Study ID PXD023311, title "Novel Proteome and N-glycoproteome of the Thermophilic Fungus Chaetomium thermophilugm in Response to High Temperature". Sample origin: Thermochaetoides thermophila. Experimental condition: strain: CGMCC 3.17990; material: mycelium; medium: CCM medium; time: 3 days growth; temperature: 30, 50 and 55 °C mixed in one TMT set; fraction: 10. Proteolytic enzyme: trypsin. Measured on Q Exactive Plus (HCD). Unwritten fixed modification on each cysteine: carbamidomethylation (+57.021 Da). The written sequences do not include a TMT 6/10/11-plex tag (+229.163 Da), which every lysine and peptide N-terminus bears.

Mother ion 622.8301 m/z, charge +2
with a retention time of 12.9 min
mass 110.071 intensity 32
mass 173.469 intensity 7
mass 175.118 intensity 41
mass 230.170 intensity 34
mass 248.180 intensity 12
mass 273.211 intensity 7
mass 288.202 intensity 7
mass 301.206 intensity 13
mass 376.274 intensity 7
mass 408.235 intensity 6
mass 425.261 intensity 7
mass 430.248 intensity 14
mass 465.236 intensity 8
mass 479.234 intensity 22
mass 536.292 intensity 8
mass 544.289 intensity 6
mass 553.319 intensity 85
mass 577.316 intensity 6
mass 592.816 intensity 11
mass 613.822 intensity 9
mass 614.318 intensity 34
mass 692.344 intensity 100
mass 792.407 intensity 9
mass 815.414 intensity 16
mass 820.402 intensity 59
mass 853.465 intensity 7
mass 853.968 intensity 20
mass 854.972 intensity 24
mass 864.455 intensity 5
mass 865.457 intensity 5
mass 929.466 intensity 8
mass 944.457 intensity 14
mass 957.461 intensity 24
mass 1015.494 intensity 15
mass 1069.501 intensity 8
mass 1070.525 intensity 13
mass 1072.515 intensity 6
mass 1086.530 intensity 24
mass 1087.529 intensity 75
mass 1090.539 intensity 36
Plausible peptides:
* AEFDQHLR | 0.99
Modifications: only the fixed ones
Share of listed intensity explained: 66%
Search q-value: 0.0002
Protein: Putative transcriptional repressor protein (CTHT_0070220, G0SHJ3)
Location: 33-40
Organism: Chaetomium thermophilum
Assignments: y1 175.118, y2 288.202, y3 425.261, y4 553.319, y6 815.414, y7 944.457, b1 301.206, b2 430.248, b3 577.316, b4 692.344, b5 820.402, b6 957.461, b6++ 479.234, y3-NH3 408.235, y4-NH3 536.292, a1 273.211, a5 792.407, a6 929.466, precursor-H2O++ 613.822, precursor-NH3++ 614.318, immonium H 110.071, intact tag 230.170